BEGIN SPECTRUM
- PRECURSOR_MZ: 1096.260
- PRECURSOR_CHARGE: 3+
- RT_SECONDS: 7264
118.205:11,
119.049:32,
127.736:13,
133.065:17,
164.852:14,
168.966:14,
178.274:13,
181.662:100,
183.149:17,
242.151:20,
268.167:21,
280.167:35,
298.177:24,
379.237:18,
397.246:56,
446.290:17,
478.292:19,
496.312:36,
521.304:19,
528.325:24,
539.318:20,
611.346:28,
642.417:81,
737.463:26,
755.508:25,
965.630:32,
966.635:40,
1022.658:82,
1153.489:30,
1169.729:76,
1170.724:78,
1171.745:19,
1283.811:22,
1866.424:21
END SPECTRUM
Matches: {"IQPTVVVDPDPDGPLMSNEIFGPILPVVTVK": "strong"}
Mods: none; Chemical formula: C151H244N34O45S; Backbone bonds with an ion: 9 of 30; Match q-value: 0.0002; Observed mass: 3285.758 Da; Residues whose order the peaks leave open: I1-Q2, P3-V5, D8-I20, P23-I24, P26-V27, V28-K31
Fragment ions: y4 = 446.290 | y6 +PV = 642.417 | y7 +L = 755.508 | y9 +PI = 965.630 | y10 +G = 1022.658 | y11 +F = 1169.729 | b2 +IQ = 242.151 | b5 +PTV = 539.318 | b7 +VV = 737.463 | b5-H2O = 521.304 | GPL internal = 268.167 | PTV-H2O internal = 280.167 | PTV internal = 298.177 | PTVV internal = 397.246 | PTVVV internal = 496.312 | y11 iso1 = 1170.724

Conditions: Biological source: Mycobacterium tuberculosis H37Rv. The study uses induction of the ribosome-stalling toxin VapC4 in Mycobacterium tuberculosis to find newly synthesized proteins and help annotate open reading frames. A vapC4 expression plasmid was induced (or not) with anhydrotetracycline in a parental strain and a vapBC4 deletion strain, and nascent proteins were labelled and enriched. Proteins were proteolysed with trypsin. Mass spectrometer used: Orbitrap Eclipse.